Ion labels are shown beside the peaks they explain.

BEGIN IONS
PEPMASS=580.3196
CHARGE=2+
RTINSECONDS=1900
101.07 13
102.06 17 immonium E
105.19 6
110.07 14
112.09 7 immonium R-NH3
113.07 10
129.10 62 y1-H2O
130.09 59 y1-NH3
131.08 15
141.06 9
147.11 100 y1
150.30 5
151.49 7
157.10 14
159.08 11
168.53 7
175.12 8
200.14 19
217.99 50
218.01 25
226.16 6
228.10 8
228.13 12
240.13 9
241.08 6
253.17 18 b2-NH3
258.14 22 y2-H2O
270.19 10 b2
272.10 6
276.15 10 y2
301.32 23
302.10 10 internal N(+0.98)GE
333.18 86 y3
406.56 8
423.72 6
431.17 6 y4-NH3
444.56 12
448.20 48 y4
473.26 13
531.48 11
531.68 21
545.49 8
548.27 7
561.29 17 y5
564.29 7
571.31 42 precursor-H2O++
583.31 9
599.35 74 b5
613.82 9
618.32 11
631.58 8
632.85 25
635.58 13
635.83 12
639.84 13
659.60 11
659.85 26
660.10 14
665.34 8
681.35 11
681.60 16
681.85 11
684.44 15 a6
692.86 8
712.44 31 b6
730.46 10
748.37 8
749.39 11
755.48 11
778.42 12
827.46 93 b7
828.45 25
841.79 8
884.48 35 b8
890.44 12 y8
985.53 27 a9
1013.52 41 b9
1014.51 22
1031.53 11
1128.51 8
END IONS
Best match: IRTVEIN(+0.98)GEK
Probability: 0.99
Competing matches: none found
Chemical formula: C49H86N14O18; Calculated monoisotopic mass: 1158.6245 Da; Precursor error: +0.2 ppm; Explained intensity: 55%; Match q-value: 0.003; From protein: Ras-related protein Rab-35 (Rab35, Q6PHN9); Protein's organism: Mus musculus; Neutral mass: 1158.625 Da; Stretches of unproven order: I1-R2, T3-E5

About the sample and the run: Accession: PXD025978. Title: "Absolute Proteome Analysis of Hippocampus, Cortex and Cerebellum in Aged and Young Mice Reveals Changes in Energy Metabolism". The sample under study is from Mus musculus. Sample conditions: strain: C57BL/10J; extract: SDS lysate, MED FASP LysC and trypsin digest. Digested with trypsin. Instrument: Q Exactive HF; fragmentation: HCD.